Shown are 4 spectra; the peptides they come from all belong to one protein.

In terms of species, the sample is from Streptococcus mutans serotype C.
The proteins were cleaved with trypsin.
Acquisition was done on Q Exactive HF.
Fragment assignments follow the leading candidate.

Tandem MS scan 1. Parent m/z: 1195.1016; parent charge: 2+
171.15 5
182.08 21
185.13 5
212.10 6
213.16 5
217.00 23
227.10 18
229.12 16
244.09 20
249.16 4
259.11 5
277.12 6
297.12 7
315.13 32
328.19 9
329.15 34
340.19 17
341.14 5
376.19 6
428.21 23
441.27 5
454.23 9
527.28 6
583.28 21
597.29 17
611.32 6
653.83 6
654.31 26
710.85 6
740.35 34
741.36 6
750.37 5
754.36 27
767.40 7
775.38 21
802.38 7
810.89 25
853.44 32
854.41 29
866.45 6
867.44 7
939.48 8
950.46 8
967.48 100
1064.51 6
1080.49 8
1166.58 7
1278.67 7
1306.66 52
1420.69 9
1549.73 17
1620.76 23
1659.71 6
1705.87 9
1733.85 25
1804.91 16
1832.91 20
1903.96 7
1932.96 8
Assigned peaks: b(8) = 967.48, b(11) = 1306.66, y(2) = 329.15, b(6) = 740.35, b(7) = 853.44, int NEA = 315.13, int PEINEA = 654.31, b(14)++ = 810.89, b(15) = 1733.85, b(14) = 1620.76, int INEA = 428.21, b(13)++ = 775.38, y(1) = 182.08, b(16) = 1832.91, int NE = 244.09, int PE = 227.10, b(10)++ = 597.29, b(13) = 1549.73, b(3) = 340.19, int VE = 229.12, b(12) = 1420.69, a(15) = 1705.87, int VVE = 328.19, int EINP = 454.23, b(8)-NH3 = 950.46, a(8) = 939.48, b(15)++ = 867.44, int NEA-H2O = 297.12, b(14)-NH3++ = 802.38, b(12)++ = 710.85, int NP = 212.10, b(11)++ = 653.83, int EF = 277.12, int VEF = 376.19, b(5) = 611.32, int NPE = 341.14, int EF-H2O = 259.11, int AL = 185.13
Possible peptides:
#1 LPERDEINPEINEALVVEFY, 0.99

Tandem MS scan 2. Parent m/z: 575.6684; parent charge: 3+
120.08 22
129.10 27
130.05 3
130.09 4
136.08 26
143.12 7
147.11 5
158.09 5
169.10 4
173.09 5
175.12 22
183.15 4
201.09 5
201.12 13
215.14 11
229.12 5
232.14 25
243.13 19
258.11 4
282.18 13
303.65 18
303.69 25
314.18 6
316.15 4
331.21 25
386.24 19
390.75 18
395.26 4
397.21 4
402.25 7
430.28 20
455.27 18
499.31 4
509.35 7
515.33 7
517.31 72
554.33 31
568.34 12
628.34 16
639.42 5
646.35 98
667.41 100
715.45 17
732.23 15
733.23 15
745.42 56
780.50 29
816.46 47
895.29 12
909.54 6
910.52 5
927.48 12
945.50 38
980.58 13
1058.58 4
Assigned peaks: b(7) = 667.41, y(6) = 646.35, y(5) = 517.31, y(7) = 745.42, y(8) = 816.46, y(9) = 945.50, b(6) = 554.33, b(8) = 780.50, y(2) = 232.14, y(3) = 331.21, y(1) = 175.12, y(4) = 430.28, b(4) = 386.24, int LE = 243.13, b(9)++ = 455.27, b(8)++ = 390.75, y(6)-H2O = 628.34, int VE-CO = 201.12, b(10) = 980.58, int PAI = 282.18, y(9)-H2O = 927.48, int LE-CO = 215.14, y(3)-NH3 = 314.18, b(9) = 909.54, int VE = 229.12, y(1)-NH3 = 158.09, int EA = 201.09, int EA-CO = 173.09, a(7) = 639.42, int PA = 169.10, int VES = 316.15, y(10) = 1058.58
Possible peptides:
#1 SAKVPAILEAVESVVGR, 0.99

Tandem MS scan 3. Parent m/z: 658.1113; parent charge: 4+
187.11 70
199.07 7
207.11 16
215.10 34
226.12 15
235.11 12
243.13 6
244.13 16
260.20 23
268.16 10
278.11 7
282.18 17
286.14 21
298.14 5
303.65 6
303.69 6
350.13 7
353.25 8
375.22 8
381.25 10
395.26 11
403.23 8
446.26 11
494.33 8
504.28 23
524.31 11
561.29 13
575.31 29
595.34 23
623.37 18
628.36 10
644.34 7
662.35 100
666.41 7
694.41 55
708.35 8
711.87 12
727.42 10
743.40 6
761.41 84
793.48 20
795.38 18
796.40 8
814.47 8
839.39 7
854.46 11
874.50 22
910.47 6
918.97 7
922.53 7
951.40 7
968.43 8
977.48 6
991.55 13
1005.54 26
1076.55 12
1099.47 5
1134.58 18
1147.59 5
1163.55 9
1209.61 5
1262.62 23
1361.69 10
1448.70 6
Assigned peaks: y(14)++ = 761.41, b(7) = 694.41, y(2) = 260.20, int PAILEA = 595.34, b(8) = 793.48, y(7) = 795.38, b(6) = 623.37, int PAI = 282.18, y(5) = 561.29, b(10)-H2O = 991.55, y(13)++ = 711.87, int PAIL = 395.26, y(4) = 446.26, int PAILE = 524.31, y(16)++ = 854.46, b(3) = 268.16, b(4) = 381.25, a(4) = 353.25, y(6) = 708.35, y(3) = 375.22, b(5) = 494.33, b(9) = 922.53, int SFD = 350.13, y(17)++ = 918.97, a(7) = 666.41, y(17)-NH3++ = 910.47, y(11) = 1209.61
Possible peptides:
#1 VPAILEAVESVVGRPAFVSFDADKL, 0.99

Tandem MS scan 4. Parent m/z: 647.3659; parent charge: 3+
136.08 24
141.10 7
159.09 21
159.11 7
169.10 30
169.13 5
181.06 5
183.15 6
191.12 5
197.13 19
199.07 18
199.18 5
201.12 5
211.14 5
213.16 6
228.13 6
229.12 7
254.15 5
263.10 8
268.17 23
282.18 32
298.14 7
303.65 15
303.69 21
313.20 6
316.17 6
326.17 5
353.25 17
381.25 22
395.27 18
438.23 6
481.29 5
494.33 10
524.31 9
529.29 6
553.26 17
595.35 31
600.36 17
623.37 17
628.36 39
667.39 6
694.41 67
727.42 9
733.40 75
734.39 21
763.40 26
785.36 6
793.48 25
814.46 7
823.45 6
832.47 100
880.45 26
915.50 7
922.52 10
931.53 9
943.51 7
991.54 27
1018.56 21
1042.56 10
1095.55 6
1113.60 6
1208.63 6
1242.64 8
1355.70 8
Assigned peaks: y(8) = 832.47, y(7) = 733.40, b(7) = 694.41, int PAI = 282.18, int PAILEA = 595.35, int PA = 169.10, b(10)-H2O = 991.54, b(8) = 793.48, b(3) = 268.17, b(4) = 381.25, y(10) = 1018.56, b(2) = 197.13, int PAIL = 395.27, a(4) = 353.25, b(6) = 623.37, b(9) = 922.52, b(5) = 494.33, y(9) = 931.53, int PAILE = 524.31, int VE = 229.12, int PA-CO = 141.10, y(8)-H2O = 814.46, int VGR = 313.20, int PAF = 316.17, int VE-CO = 201.12, a(2) = 169.13
Possible peptides:
#1 VPAILEAVESVVGRPAFVS, 0.99

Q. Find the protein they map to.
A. Small ribosomal subunit protein uS4 (rpsD, P59133).

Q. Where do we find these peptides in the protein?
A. SAKVPAILEAVESVVGR (146-162), VPAILEAVESVVGRPAFVS (149-167), VPAILEAVESVVGRPAFVSFDADKL (149-173), LPERDEINPEINEALVVEFY (180-199).

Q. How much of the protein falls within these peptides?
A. A total of 48 of 203 residues (24%).